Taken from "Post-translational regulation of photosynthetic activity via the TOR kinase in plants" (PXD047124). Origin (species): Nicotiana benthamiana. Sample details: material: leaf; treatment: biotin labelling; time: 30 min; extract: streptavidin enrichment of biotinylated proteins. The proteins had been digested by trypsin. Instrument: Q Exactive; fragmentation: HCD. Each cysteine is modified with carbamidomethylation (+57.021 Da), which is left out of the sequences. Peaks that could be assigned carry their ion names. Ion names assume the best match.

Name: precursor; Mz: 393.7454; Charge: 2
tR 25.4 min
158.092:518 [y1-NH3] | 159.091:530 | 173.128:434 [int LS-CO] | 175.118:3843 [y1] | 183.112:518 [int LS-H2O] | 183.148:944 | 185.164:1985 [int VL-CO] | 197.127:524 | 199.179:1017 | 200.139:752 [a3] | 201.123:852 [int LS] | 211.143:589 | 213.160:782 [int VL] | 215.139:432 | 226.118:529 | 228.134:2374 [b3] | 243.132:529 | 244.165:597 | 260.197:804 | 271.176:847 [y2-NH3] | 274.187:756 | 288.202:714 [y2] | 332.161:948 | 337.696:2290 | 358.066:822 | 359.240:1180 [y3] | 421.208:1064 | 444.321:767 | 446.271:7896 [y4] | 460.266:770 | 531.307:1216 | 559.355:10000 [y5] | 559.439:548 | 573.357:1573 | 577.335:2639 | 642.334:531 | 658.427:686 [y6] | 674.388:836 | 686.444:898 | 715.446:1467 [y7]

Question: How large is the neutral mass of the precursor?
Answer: The value is 785.476 Da, the product of (m/z − 1.00728) and 2.

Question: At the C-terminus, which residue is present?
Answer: Arginine, written R.

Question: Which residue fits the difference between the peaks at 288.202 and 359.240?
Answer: Taking the difference yields 71.038, in agreement with alanine (A), residue mass 71.037.

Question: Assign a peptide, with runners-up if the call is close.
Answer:
* AGVLSALR, probable

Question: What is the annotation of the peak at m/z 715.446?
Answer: The signal at m/z 715.446 is annotated y7: the last 7 residues (GVLSALR), charge 1+.

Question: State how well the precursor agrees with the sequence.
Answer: Against the calculated m/z of 393.7452, the error is +0.4 ppm.

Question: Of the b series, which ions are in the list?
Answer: b3.